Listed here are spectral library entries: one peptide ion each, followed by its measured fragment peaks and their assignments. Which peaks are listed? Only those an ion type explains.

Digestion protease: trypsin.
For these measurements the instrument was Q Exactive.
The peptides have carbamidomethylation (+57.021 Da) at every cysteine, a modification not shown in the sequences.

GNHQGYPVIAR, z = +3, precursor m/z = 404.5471
101.07,140 imm Q
110.07,926 imm H
136.08,1000 imm Y
158.09,126 y1-NH3
169.13,333 int(PV-CO)
175.12,486 y1
185.13,41 int(IA)
197.13,233 int(PV)
229.13,158 y2-NH3
246.16,133 y2
278.18,93 y5++
309.13,51 b3
359.24,521 y3
420.16,46 b4-NH3
437.19,51 b4
458.31,357 y4
494.21,73 b5
555.36,495 y5
629.28,53 a6
657.27,48 b6
Assignment confidence: 0.98